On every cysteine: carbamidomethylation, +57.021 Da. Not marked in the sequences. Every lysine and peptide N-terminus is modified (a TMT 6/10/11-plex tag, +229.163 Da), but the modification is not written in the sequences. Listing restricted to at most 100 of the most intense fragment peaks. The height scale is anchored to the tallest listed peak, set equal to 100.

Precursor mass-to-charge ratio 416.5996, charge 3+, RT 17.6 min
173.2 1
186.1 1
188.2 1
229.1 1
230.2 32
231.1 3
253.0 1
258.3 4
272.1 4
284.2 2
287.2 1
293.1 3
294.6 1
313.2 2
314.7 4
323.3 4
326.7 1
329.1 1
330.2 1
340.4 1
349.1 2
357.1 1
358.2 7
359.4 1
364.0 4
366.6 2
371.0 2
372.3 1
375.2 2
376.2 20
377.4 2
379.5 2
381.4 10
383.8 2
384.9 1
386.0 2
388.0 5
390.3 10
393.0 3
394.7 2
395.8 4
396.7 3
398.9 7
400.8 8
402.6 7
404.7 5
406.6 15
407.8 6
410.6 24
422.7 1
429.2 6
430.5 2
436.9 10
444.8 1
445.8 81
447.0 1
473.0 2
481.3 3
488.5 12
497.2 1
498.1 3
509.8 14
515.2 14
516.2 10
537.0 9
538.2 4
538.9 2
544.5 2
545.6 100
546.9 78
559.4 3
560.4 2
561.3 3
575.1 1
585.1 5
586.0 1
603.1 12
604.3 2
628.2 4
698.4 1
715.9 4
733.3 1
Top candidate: GAASSLRK (0.99)
Modified residues: only the fixed ones; Theoretical neutral mass: 1246.7763 Da; Mass error: +0.5 ppm; Intensity explained: 20%; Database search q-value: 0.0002; From protein: Probable E3 ubiquitin-protein ligase IRF2BPL (Irf2bpl, Q8K3X4); Protein positions: 515-522; Precursor neutral mass: 1246.777 Da; Order taken from the database: S4-R7
Assignments:
y1	376.2
y1 isotope	377.4
b3	429.2
b7++ or y6-H2O++	436.9
y6++	445.8
y7++	481.3

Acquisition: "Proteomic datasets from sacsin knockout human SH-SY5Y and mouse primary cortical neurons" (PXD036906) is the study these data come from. This one is from Mus musculus. The digesting enzyme was trypsin. Fragmentation used: CID. Fragment m/z values are accurate only to about 0.5.